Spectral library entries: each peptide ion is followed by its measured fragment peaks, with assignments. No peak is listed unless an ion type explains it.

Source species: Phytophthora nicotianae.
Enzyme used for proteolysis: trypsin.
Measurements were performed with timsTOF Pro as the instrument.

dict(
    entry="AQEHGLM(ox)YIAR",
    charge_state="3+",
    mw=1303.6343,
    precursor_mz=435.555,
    mass_to_charge=[246.1590,267.1110,359.2430,522.3060,523.2290,605.3440,608.3050,636.3140,669.3430,718.4290,775.4500,782.4260,783.3500,839.4500,912.5110,946.4130,976.5050,1087.5430,1216.5850,1233.6071],
    height=[10,11,33,100,15,37,37,38,30,23,87,7,33,48,39,14,33,20,86,24],
    ion=["y2","int. EH","y3","y4","b5","y5-CH4SO","y10-H2O^2","b6","y5","y6-CH4SO","y7-CH4SO","y6","b7","y7","y8-CH4SO","b8","y8","y9-H2O","y10-NH3","y10"]
)
Confidence: high, 99%